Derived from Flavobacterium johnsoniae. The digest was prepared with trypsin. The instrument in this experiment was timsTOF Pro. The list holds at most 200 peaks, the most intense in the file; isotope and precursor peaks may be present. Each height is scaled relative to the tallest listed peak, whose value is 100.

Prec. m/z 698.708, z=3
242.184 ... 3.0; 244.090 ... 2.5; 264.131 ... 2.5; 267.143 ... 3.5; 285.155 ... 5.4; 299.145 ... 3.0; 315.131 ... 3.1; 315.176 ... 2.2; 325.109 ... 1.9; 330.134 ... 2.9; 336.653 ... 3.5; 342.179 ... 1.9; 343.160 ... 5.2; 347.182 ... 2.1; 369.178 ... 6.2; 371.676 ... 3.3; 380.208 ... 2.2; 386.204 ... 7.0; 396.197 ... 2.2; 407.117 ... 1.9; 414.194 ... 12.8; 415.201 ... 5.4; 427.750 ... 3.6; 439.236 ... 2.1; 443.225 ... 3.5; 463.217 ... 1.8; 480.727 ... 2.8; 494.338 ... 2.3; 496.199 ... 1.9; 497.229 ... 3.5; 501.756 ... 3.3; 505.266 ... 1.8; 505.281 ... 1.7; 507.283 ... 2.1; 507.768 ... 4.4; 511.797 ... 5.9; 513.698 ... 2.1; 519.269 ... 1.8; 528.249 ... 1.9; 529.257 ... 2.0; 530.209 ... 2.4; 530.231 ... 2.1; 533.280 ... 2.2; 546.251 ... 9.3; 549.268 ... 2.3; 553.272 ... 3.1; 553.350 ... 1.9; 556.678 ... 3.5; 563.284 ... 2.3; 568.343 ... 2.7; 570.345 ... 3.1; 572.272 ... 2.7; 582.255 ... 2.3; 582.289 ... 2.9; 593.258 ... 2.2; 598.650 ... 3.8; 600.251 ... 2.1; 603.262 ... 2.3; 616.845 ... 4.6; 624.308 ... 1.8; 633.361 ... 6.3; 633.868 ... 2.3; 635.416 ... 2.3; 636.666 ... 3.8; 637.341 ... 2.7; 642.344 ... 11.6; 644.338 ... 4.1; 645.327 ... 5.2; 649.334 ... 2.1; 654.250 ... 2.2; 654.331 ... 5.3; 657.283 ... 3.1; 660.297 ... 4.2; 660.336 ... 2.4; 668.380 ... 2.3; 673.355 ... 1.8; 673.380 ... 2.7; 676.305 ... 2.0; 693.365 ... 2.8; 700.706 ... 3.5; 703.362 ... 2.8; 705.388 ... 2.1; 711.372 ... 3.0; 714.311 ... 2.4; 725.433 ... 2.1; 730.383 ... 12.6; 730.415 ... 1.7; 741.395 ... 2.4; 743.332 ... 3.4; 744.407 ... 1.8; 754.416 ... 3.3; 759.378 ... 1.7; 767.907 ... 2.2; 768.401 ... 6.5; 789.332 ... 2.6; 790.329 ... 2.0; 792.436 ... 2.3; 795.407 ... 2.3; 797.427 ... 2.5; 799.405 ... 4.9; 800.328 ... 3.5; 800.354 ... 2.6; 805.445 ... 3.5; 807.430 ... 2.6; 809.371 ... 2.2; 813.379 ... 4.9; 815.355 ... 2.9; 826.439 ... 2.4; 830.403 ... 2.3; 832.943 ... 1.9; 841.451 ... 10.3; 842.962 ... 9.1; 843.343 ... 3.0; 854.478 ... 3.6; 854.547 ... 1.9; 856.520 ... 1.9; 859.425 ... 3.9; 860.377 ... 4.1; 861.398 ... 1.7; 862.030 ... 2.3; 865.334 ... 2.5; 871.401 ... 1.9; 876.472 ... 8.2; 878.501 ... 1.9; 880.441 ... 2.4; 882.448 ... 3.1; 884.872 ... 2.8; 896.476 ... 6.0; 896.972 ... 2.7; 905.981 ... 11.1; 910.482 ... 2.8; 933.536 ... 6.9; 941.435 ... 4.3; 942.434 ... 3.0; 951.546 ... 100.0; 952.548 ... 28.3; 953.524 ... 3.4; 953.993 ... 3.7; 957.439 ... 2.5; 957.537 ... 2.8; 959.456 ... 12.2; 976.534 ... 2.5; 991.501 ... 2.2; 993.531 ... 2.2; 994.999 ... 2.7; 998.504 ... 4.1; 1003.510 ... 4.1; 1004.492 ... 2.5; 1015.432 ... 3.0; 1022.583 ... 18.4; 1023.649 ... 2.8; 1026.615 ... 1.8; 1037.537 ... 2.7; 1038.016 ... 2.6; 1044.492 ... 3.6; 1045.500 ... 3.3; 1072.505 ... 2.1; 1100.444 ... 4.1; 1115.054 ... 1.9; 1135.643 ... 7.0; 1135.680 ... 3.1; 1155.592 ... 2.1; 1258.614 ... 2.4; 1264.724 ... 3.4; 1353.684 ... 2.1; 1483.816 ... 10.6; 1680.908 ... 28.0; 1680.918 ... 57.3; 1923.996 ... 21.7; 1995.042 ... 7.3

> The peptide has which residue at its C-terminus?
K, lysine.

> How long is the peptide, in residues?
A total of 19 residues.

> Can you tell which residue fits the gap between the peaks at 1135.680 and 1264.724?
The distance between the peaks is 129.044, which fits the residue mass of glutamate (E), 129.043.

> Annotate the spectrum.
b3-H2O at 267.14; b3 at 285.16; ANE internal at 315.13; a4 at 386.20; b4 at 414.19; b4 13C at 415.20; y7^2 at 427.75; y4 at 505.28; y9^2 at 511.80; y10^2 at 568.34; y5 at 642.34; y12^2 at 668.38; y6 at 741.40; b7 at 759.38; y14^2 at 792.44; b15^2 at 795.41; b8-NH3 at 813.38; b8 at 830.40; y7 at 854.48; y16-H2O^2 at 896.48; y16-H2O^2 13C at 896.97; b9-H2O at 941.44; b9-H2O 13C at 942.43; y8 at 951.55; y8 13C at 952.55; y17-NH3^2 at 953.99; b9 at 959.46; y9 at 1022.58; y10 at 1135.68; y11 at 1264.72; b13 at 1353.68; y15 at 1680.92; y17 at 1924.00; y18 at 1995.04

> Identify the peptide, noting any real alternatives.
VANEPTFAELAPLVHNMIK (prob. 99%)

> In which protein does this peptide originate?
DNA polymerase-3 subunit epsilon (SAMN05444388_102568, A0A1M5JK56), residues 68 to 86.